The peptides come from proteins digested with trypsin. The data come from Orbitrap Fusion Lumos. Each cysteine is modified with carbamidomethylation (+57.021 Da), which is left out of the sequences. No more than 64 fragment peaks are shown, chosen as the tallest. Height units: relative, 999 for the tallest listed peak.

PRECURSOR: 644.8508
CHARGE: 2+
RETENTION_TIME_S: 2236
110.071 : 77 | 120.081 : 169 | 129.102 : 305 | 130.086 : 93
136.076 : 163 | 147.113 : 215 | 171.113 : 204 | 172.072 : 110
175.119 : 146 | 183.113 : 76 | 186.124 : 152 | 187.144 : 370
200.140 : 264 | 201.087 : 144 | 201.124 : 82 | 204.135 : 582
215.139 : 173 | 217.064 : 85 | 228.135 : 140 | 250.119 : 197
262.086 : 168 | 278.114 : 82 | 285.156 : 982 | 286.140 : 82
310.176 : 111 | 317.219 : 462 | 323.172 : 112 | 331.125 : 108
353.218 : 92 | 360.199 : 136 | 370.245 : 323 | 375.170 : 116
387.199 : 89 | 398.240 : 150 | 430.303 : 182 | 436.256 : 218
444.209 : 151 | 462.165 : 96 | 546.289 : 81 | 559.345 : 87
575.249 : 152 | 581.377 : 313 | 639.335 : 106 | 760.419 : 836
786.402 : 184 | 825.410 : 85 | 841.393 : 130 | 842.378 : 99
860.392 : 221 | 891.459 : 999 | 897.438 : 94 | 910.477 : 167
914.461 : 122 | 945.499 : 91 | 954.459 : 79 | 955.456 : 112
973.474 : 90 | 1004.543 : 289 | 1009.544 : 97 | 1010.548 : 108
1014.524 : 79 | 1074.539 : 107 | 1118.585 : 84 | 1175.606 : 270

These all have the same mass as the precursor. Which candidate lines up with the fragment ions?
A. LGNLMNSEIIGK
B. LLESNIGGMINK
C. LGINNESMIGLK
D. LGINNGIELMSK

The answer is A, LGNLMNSEIIGK. In terms of matched b and y ions, the counts are 13 for A, 2 for B, 8 for C and 6 for D.

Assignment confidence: confident
What each peak is: 147.113 -> y1; 204.135 -> y2; 317.219 -> y3; 430.303 -> y4; 559.345 -> y5; 760.419 -> y7; 891.459 -> y8; 1004.543 -> y9; 1118.585 -> y10; 1175.606 -> y11; 171.113 -> b2; 285.156 -> b3; 398.240 -> b4; 129.102 -> y1-H2O; 130.086 -> y1-NH3; 186.124 -> y2-H2O; 841.393 -> b8-H2O; 842.378 -> b8-NH3; 955.456 -> b9-NH3; 370.245 -> a4; 172.072 -> GN internal; 200.140 -> NL-CO internal; 228.135 -> NL internal; 331.125 -> NSE internal; 444.209 -> NSEI internal; 462.165 -> MNSE internal
Probable co-eluting peptide: M[+15.9949]NLQFSIEYK (2+, m/z 644.81): 262.086 -> b2; 310.176 -> y2; 375.170 -> b3; 639.335 -> y5; 786.402 -> y6; 914.461 -> y7